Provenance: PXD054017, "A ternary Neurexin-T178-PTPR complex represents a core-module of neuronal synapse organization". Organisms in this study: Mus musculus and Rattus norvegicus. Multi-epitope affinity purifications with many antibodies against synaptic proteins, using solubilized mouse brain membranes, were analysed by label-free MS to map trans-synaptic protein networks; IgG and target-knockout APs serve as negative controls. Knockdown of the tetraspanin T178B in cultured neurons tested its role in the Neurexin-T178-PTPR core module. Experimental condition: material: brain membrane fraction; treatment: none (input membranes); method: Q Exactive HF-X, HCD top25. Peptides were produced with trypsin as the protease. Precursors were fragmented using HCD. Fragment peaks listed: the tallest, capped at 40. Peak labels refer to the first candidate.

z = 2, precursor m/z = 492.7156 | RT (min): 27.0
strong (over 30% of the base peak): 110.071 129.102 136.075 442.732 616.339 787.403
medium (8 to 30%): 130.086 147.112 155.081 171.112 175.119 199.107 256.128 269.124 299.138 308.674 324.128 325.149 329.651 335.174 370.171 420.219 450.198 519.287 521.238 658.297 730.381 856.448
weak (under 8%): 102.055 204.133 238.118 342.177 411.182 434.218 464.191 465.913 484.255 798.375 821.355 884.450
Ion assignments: 147.112 is y1, 204.133 is y2, 335.174 is y3, 450.198 is y4, 521.238 is y5, 658.297 is y6, 329.651 is y6^2, 821.355 is y7, 411.182 is y7^2, 464.191 is b3, 129.102 is y1-H2O, 130.086 is y1-NH3, 299.138 is a2, 324.128 is internal HAD, 110.071 is immonium H, 136.075 is immonium Y
Top hit: YYHADMGK
Confidence: high, 99%
Chemical formula: C44H61N11O13S | Calculated monoisotopic mass: 983.4171 Da | Mass error: -0.5 ppm | Share of listed intensity explained: 38% | Cleavages seen: 7 of 7 | Observed mass: 983.417 Da | Residues whose order the peaks leave open: none
Probably co-isolated: TPGNPVSSAR [z=2] - 175.119 is y1, 199.107 is b2, 256.128 is b3, 370.171 is b4, 420.219 is y4, 519.287 is y5, 616.339 is y6, 730.381 is y7, 787.403 is y8, 884.450 is y9